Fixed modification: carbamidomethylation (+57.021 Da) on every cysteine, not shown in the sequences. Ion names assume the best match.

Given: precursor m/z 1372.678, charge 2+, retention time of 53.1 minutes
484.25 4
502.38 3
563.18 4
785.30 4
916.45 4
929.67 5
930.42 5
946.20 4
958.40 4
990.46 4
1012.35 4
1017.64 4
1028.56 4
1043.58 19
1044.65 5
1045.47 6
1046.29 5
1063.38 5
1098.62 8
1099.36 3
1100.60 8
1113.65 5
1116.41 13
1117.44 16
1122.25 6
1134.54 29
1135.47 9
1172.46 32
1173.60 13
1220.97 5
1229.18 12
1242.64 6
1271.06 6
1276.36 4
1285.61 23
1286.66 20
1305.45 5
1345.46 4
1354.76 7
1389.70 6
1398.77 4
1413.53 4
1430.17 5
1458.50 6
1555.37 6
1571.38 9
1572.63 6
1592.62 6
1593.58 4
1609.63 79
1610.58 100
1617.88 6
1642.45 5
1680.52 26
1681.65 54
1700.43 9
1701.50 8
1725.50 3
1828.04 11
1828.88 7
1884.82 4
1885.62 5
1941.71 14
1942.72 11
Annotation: 502.38 y4+; 785.30 b8-NH3+; 1043.58 y9+; 1044.65 y9+ iso1; 1063.38 b11+; 1116.41 b12-H2O+; 1117.44 b12-NH3+; 1134.54 b12+; 1135.47 b12+ iso1; 1172.46 y10+; 1173.60 y10+ iso1; 1285.61 y11+; 1286.66 y11+ iso1; 1345.46 b14+; 1398.77 y12+; 1458.50 b15+; 1571.38 b16+; 1592.62 y14-NH3+; 1593.58 y14-NH3+ iso1; 1609.63 y14+; 1680.52 y15+; 1700.43 b17+; 1701.50 b17+ iso1; 1828.04 y16+; 1828.88 y16+ iso1; 1884.82 y17+; 1941.71 y18+; 1942.72 y18+ iso1
Proposed peptide: DATNVGDEGGFAPNILENNEALELLK as its M+1 isotope (probable)
Chemical formula: C118H187N31O44
Share of listed intensity explained: 54%
Backbone bonds with an ion: 10 of 25
Residues the ladder does not order: D1-E8, P13-N14, N18-L22, E23-K26

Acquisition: The sample was prepared from Rattus norvegicus. Sample conditions: strain: Brown Norway; material: retina. Protein digestion was performed with trypsin. Instrument of acquisition: LTQ Orbitrap Velos. The fragment scans are low resolution (about ±0.5 m/z).